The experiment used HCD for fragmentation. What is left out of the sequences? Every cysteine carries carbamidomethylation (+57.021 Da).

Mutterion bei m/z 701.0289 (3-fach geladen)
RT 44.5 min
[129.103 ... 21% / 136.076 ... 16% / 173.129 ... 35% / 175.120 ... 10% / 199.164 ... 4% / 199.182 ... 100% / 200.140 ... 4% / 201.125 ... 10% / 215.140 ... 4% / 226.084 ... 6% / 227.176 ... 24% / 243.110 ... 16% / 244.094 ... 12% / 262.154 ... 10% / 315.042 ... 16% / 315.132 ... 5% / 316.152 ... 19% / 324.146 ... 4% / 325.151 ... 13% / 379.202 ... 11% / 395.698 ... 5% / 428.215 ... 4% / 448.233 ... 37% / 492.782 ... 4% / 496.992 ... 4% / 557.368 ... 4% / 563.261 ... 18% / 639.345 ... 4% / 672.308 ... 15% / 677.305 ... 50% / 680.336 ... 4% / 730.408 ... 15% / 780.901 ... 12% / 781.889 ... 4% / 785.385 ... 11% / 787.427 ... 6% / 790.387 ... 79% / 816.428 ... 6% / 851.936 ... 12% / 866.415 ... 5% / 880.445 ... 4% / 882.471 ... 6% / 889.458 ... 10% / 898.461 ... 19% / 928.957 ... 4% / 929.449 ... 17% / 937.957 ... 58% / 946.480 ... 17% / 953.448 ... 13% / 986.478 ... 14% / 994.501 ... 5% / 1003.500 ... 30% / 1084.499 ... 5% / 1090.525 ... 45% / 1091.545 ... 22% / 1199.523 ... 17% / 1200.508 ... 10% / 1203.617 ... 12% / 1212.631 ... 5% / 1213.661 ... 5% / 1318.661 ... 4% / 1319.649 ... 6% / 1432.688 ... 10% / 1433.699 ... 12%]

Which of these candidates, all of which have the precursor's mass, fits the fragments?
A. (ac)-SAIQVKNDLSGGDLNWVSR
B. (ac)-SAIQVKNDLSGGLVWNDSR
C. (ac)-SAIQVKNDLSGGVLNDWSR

Final answer: C, (ac)-SAIQVKNDLSGGVLNDWSR. Matched fragment ions of the b and y series: 12 for A, 13 for B and 17 for C.

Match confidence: 99%
Fragment assignments: int(LS-CO) 173.129, y(1) 175.120, int(LS) 201.125, y(2) 262.154, int(DLS) 316.152, y(6)(2+) 395.698, y(3) 448.233, y(4) 563.261, y(5) 677.305, y(14)(2+) 780.901, y(6) 790.387, y(7) 889.458, b(8) 898.461, y(8)-NH3 929.449, y(8) 946.480, y(9)-NH3 986.478, y(9) 1003.500, y(10) 1090.525, y(11) 1203.617, b(12) 1212.631, y(12) 1318.661, y(13) 1432.688, y(13) M+1 1433.699